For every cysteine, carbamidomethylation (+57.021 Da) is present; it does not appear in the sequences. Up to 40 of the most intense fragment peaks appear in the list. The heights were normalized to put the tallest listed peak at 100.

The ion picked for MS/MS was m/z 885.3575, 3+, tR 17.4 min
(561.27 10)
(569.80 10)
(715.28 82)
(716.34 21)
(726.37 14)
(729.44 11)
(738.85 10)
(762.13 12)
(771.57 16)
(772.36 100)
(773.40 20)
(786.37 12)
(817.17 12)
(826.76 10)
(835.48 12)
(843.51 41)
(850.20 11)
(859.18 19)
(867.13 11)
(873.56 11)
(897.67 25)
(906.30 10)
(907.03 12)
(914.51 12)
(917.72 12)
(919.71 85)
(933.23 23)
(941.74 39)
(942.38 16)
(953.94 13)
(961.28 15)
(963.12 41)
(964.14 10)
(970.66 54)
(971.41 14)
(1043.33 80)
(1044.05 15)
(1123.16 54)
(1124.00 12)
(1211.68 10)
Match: [+27.9949]-FSFCCSPEPEAEAEAAAGPGPCER
How sure: 35%
Other contenders: something unlisted, 65%
Fragment assignments: 561.27 -> y4; 715.28 -> y6; 772.36 -> y7; 843.51 -> y8; 914.51 -> y9; 919.71 -> y18²⁺; 963.12 -> y19²⁺; 1123.16 -> y21²⁺; 817.17 -> b6; 835.48 -> b14²⁺; 906.30 -> b16²⁺; 941.74 -> b17²⁺; 970.66 -> b18²⁺; 726.37 -> b12-H2O²⁺; 1043.33 -> b8 or y20²⁺; 716.34 -> y6 M+1; 773.40 -> y7 M+1

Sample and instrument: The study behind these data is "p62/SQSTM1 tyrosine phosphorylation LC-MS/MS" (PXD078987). The biological source of the sample is Homo sapiens. Experimental condition: strain: HEK293T; material: cells; genotype: Flag-p62 with wild-type Lck overexpression; treatment: pervanadate; time: 24 h transfection, 20 min pervanadate; extract: anti-Flag immunoprecipitate, in-gel tryptic digest. Proteins were digested with trypsin. Instrument and fragmentation method: LTQ Orbitrap Elite, CID. Fragment m/z values are accurate only to about 0.5.